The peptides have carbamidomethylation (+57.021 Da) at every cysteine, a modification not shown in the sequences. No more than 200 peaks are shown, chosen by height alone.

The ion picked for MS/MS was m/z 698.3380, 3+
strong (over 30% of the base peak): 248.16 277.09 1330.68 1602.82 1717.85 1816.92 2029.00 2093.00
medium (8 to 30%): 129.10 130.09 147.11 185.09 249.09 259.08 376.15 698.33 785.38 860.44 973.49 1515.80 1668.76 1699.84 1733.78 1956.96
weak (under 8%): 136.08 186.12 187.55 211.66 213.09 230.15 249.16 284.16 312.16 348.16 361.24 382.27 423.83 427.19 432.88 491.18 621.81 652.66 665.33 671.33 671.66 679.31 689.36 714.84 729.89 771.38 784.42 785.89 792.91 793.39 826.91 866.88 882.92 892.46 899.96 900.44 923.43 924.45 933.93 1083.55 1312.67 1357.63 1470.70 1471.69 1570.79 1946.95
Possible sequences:
- M[Oxidation]EVDSGKGEGFRPYYITK: very strong, 99%
PTMs: oxidation on M1
Mass error: -0.7 ppm
Explained intensity: 72%
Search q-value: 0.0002
Neutral mass: 2091.992 Da
Residues whose order the peaks leave open: G8-R12, P13-Y15
Ion assignments:
1717.85,y15
1816.92,y16
1602.82,y14
2093.00,precursor
1330.68,y11
277.09,b2
248.16,y2
129.10,y1-H2O
249.09,a2
1515.80,y13
147.11,y1
1699.84,y15-H2O
376.15,b3
1668.76,b15-CH4SO
259.08,b2-H2O
130.09,y1-NH3
973.49,y17 2+
213.09,b2-CH4SO
866.88,b15 2+
186.12,int. GK
312.16,b3-CH4SO
923.43,b16 2+
230.15,y2-H2O
784.42,y6
136.08,imm(Y)
900.44,y16-NH3 2+
899.96,y16-H2O 2+
729.89,y12 2+
491.18,b4
793.39,y14-NH3 2+
348.16,a3
1312.67,y11-H2O
792.91,y14-H2O 2+
361.24,y3
249.16,y2 isotope

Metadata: The study covers Spodoptera frugiperda and Trichoplusia ni. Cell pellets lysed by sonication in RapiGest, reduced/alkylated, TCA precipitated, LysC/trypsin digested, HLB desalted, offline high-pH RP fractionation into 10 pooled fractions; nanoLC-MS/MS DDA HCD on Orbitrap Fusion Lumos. The protease used was trypsin. Multiply charged fragments may be listed at their singly charged m/z, since the data were charge-deconvoluted.